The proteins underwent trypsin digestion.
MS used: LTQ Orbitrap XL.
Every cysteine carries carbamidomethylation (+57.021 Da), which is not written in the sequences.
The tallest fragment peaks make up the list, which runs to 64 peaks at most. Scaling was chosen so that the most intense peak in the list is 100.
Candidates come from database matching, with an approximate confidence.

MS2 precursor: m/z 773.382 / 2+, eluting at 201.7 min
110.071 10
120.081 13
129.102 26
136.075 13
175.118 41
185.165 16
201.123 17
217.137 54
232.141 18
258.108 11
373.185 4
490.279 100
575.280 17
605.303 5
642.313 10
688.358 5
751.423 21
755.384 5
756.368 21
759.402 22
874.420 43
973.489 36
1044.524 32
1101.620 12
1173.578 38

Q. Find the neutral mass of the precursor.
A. Using (m/z − 1.00728) × 2, the mass is 1544.749 Da.

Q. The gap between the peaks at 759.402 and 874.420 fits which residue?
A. The distance between the peaks is 115.018, which fits the residue mass of aspartate (D), 115.027.

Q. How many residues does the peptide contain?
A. Residue count: 14.

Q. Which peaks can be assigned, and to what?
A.
| m/z | ion |
|---|---|
| 175.118 | y(1) |
| 217.137 | a(2) |
| 232.141 | y(2) |
| 258.108 | QE internal |
| 373.185 | b(3) |
| 575.280 | y(5) |
| 642.313 | y(12)-H2O^2 |
| 688.358 | y(6) |
| 759.402 | y(7) |
| 874.420 | y(8) |
| 973.489 | y(9) |
| 1044.524 | y(10) |
| 1173.578 | y(11) |

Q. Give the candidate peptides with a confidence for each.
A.
1. MLQEAVDALLDN[Deamidated]GR | 98%

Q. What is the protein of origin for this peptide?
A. DNA-directed RNA polymerase subunit beta' (rpoC, Q88QP1), residues 298 to 311.

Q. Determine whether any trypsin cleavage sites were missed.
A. No missed cleavages.

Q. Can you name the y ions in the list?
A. y1, y2, y5, y6, y7, y8, y9, y10 and y11.